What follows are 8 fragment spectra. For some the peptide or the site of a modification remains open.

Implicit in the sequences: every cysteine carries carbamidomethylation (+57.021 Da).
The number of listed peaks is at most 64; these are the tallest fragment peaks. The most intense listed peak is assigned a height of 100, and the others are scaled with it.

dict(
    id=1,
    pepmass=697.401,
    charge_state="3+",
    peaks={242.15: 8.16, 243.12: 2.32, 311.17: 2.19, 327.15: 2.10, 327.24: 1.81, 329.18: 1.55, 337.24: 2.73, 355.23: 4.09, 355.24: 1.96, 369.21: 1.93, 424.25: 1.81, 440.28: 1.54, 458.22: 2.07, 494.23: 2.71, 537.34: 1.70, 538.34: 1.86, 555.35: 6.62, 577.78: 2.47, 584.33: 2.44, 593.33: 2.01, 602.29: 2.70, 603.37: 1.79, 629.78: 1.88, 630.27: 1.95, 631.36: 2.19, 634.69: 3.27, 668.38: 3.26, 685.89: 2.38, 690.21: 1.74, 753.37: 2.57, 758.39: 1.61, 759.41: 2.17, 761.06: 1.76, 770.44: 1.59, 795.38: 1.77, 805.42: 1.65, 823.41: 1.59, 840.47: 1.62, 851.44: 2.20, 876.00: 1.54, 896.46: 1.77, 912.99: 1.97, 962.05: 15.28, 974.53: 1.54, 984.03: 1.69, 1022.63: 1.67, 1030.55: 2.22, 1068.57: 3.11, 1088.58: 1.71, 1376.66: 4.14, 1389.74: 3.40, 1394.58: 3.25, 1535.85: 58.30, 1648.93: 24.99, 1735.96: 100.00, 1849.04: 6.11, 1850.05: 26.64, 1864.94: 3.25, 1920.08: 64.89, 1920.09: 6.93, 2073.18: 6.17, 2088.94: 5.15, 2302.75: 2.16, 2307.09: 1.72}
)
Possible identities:
#1 AVAISLPK[hydroxyisobutyryl]GVVEVTHDLQK - 0.40
Peak labels: 242.15 b3 | 327.24 a4 | 355.23 b4 | 369.21 internal-PK[hydroxyisobutyryl]G | 424.25 b5-H2O | 494.23 internal-HDLQ | 537.34 b6-H2O | 555.35 b6 | 584.33 y10(2+) | 759.41 y13-H2O(2+) | 840.47 y7 | 1022.63 b10 | 1068.57 y9 | 1535.85 y13 | 1648.93 y14 | 1735.96 y15 | 1849.04 y16 | 1920.08 y17

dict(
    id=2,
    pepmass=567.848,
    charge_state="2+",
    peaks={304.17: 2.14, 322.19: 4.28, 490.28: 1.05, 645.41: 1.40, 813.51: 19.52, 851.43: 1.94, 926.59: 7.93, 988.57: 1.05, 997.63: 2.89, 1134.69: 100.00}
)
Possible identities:
#1 HAIPIIK[hydroxyisobutyryl]EK - 0.90
Residues whose order the peaks leave open: P4-I6, K7-E8
Peak labels: 304.17 b3-H2O | 322.19 b3 | 490.28 y3 | 645.41 b6 | 813.51 y6 | 926.59 y7 | 988.57 b8 | 997.63 y8 | 1134.69 precursor

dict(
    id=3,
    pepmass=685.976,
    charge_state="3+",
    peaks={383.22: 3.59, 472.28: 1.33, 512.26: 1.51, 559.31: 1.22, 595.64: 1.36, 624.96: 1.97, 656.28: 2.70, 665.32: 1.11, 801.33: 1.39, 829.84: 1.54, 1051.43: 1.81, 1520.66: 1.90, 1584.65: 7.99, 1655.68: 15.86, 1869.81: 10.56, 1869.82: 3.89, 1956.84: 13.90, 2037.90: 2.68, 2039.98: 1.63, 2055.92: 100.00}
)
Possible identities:
#1 VSK[hydroxyisobutyryl]ASADLM[Oxidation]SYCEEHAR - 0.90
Organism: Mus musculus
Residues whose order the peaks leave open: A6-D7, L8-M9, S10-Y11, C12-E13, E14-R17
Peak labels: 383.22 b3-H2O | 472.28 b4 | 512.26 y4 | 559.31 b5 | 656.28 y10(2+) | 801.33 y6 | 1051.43 y8 | 1584.65 y13 | 1655.68 y14 | 1869.81 y15 | 1956.84 y16 | 2055.92 precursor

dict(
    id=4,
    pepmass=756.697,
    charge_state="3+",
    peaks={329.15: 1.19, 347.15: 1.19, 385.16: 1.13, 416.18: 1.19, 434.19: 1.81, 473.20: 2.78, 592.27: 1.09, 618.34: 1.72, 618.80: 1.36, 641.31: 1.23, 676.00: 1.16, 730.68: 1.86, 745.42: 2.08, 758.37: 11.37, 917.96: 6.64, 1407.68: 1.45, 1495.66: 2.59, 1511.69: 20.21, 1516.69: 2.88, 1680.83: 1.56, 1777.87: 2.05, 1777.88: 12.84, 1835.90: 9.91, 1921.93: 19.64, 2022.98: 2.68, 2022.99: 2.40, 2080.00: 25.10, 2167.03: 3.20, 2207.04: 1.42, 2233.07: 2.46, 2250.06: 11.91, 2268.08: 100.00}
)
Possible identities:
#1 TSGTSGPPK[hydroxyisobutyryl]MAEHSHCSLGIK - 0.40
Peak labels: 329.15 b4-H2O | 416.18 b5-H2O | 434.19 b5 | 473.20 b6-H2O | 917.96 y16(2+) | 1680.83 y14 | 1777.88 y15 | 1921.93 y17 | 2022.98 y18 | 2080.00 y19 | 2167.03 y20 | 2268.08 precursor

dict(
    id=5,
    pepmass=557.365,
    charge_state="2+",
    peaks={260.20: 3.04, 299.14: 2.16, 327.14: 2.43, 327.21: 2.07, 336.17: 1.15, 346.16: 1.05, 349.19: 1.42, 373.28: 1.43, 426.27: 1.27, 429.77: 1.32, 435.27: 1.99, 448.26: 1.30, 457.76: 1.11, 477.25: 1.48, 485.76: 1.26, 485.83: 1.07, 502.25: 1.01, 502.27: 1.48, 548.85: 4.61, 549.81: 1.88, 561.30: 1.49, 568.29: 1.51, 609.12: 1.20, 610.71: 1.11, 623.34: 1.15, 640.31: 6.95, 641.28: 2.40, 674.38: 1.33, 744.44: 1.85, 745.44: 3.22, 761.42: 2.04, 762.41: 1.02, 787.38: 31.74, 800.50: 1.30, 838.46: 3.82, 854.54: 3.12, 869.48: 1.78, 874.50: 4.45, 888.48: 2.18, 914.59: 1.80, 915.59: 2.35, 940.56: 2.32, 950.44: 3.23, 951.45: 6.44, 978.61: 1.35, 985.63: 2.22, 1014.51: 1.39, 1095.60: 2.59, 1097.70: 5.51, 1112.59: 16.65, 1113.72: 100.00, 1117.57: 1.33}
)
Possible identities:
#1 KKLEELLIK - 0.35
#2 KADVLK[hydroxyisobutyryl]ILK - 0.10
Another sequence also explains some of the peaks.
Peak labels, taking the likeliest candidate: 260.20 y2 | 373.28 y3 | 548.85 precursor-NH3(2+) | 744.44 y6 | 854.54 b7 | 985.63 y8 | 1113.72 precursor

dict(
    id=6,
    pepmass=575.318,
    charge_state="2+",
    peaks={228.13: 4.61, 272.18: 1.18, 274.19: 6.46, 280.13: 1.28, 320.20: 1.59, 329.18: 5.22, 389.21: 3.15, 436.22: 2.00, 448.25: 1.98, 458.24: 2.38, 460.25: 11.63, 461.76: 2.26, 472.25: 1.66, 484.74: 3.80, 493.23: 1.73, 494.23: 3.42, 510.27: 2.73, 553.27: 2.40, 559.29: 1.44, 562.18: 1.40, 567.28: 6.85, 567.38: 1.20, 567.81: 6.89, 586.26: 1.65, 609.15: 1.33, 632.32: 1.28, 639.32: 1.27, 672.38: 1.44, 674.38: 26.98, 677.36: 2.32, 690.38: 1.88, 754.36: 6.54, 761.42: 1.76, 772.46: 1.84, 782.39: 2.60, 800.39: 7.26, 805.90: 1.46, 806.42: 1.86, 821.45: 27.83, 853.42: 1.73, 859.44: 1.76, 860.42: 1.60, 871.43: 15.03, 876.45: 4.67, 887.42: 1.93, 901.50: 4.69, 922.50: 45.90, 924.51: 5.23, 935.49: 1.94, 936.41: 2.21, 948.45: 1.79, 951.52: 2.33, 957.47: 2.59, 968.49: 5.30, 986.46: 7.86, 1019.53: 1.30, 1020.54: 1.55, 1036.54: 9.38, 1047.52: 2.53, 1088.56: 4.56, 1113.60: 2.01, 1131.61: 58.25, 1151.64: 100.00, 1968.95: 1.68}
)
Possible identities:
#1 LNTFK[hydroxyisobutyryl]ADVR - 0.90
Organism: Mus musculus
Residues whose order the peaks leave open: V8-R9
Peak labels: 228.13 b2 | 274.19 y2 | 329.18 b3 | 389.21 y3 | 458.24 b4-H2O | 460.25 y4 | 461.76 y7(2+) | 672.38 b5-H2O | 674.38 y5 | 690.38 b5 | 761.42 b6 | 821.45 y6 | 876.45 b7 | 922.50 y7 | 1036.54 y8

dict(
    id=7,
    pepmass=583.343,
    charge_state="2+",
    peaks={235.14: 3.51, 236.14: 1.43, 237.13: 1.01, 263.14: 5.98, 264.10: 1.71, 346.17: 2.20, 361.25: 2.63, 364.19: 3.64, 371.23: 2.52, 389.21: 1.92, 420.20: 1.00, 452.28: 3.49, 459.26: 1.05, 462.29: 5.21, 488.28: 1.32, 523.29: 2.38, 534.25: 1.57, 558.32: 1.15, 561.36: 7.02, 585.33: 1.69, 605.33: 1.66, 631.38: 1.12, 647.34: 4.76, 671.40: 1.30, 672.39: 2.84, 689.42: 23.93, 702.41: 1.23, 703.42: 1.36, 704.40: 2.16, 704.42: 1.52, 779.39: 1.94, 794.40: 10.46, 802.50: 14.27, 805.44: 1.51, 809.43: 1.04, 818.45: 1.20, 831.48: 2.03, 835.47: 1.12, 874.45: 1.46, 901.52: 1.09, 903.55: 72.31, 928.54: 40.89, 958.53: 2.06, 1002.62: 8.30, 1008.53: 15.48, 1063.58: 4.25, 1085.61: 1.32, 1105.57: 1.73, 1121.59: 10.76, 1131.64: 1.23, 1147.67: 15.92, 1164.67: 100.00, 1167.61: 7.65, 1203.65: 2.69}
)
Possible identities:
#1 YVTLQVTK[hydroxyisobutyryl]K - 0.85
Organism: Mus musculus
Cleavage: one end was not made by the enzyme
Residues whose order the peaks leave open: K8-K9
Peak labels: 235.14 a2 | 263.14 b2 | 346.17 b3-H2O | 361.25 y2 | 364.19 b3 | 452.28 y7(2+) | 459.26 b4-H2O | 462.29 y3 | 561.36 y4 | 605.33 b5 | 671.40 y5-H2O | 672.39 y5-NH3 | 689.42 y5 | 704.40 b6 | 802.50 y6 | 805.44 b7 | 903.55 y7 | 1002.62 y8

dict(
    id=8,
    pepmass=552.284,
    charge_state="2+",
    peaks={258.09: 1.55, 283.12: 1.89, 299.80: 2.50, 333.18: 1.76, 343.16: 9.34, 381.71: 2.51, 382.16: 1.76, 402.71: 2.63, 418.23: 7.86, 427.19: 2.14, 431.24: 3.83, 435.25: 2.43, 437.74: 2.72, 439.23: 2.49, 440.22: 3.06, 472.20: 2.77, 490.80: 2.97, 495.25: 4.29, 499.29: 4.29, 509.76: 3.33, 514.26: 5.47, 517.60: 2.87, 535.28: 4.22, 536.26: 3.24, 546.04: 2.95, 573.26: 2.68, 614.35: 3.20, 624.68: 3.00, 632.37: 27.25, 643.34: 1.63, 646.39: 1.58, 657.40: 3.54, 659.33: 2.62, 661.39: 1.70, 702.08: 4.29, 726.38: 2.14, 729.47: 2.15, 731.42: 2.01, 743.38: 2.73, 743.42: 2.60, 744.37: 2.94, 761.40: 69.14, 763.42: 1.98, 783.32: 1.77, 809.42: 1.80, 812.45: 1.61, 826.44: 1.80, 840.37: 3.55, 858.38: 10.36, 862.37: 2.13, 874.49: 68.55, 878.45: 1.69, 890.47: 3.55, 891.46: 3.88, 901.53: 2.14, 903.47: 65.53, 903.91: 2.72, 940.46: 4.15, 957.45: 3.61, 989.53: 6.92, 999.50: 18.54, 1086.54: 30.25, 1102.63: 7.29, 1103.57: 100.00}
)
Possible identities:
#1 NDLEK[hydroxyisobutyryl]GDVK - 0.90
Organism: Mus musculus
Residues whose order the peaks leave open: G6-D7
Peak labels: 343.16 b3 | 418.23 y4 | 437.74 y7(2+) | 472.20 b4 | 495.25 y8(2+) | 614.35 y5-H2O | 632.37 y5 | 743.38 y6-H2O | 744.37 y6-NH3 | 761.40 y6 | 840.37 b7-H2O | 858.38 b7 | 874.49 y7 | 957.45 b8 | 989.53 y8

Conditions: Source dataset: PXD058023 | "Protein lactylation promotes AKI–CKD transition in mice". The biological material was derived from Mus musculus. For digestion, trypsin was used. Instrument = timsTOF Pro. The software merged each recognised isotope cluster into one peak at charge 1.